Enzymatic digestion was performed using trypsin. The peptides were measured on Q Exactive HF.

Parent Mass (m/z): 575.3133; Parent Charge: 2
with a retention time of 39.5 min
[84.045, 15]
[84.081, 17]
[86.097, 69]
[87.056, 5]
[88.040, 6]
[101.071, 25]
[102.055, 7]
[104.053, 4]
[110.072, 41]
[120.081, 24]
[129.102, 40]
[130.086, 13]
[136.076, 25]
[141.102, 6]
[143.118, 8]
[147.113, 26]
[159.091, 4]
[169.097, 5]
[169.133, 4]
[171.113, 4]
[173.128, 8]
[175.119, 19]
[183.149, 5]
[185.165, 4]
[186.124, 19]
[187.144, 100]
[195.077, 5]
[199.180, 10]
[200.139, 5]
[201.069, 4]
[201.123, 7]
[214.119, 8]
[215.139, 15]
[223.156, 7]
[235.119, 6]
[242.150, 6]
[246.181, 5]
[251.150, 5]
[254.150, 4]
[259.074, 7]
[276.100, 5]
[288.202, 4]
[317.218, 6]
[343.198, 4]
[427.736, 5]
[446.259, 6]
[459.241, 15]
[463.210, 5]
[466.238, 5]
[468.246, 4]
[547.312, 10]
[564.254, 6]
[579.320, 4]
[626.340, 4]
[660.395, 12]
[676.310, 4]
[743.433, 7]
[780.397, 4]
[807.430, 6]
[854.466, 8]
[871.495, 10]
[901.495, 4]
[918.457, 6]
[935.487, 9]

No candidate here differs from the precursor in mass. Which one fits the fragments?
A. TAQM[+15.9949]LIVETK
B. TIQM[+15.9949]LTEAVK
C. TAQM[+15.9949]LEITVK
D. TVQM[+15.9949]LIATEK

Select B (TIQM[+15.9949]LTEAVK). Matched b and y ions: 1 for A, 11 for B, 2 for C and 2 for D.

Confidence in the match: 99%
Assigned peaks:
84.045 → imm(E-H2O)
84.081 → imm(K-NH3)
86.097 → imm(L/I)
101.071 → imm(Q)
102.055 → imm(E)
104.053 → imm(M)
129.102 → y1-H2O+
130.086 → y1-NH3+
143.118 → int(AV-CO)
147.113 → y1+
171.113 → int(AV)
187.144 → a2+
215.139 → b2+
242.150 → int(IQ)
246.181 → y2+
276.100 → int(QM[+15.9949])
317.218 → y3+
343.198 → b3+
446.259 → y4+
459.241 → y8-H2O++
468.246 → y8++
547.312 → y5+
660.395 → y6+
743.433 → y7-CH4SO+
807.430 → y7+
918.457 → y8-NH3+
935.487 → y8+